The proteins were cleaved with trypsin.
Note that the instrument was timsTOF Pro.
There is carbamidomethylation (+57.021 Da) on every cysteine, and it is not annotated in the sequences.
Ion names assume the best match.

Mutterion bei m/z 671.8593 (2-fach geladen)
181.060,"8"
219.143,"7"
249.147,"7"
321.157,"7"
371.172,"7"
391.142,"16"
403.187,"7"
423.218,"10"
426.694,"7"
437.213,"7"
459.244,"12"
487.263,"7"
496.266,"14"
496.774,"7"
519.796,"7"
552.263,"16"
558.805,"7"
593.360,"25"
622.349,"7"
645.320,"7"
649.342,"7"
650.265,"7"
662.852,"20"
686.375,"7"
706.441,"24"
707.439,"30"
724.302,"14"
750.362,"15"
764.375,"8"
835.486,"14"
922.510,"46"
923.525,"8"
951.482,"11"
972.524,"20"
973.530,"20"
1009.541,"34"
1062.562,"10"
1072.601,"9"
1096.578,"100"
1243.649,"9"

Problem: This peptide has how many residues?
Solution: Peptide length = 12 residues.

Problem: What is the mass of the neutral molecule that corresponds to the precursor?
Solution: M = (m/z − 1.00728) × 2 = 1341.704 Da.

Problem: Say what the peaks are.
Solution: 593.36 = y(5); 706.44 = y(6); 835.49 = y(7); 922.51 = y(8); 1009.54 = y(9); 1096.58 = y(10); 1243.65 = y(11); 750.36 = b(7); 496.27 = y(9)-H2O^2; 403.19 = b(4)-H2O; 662.85 = precursor-H2O^2; 391.14 = internal-SSSE

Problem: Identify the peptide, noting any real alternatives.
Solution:
#1 VFSSSEIYGLIK	0.99

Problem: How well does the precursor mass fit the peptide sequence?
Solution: Calculated m/z: 671.8663; error: -10.4 ppm.

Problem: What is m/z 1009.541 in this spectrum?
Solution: Peak at m/z 1009.541, assigned y(9): the last 9 residues (SSEIYGLIK), charge 1+.

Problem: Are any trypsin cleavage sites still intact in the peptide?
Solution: Zero missed sites.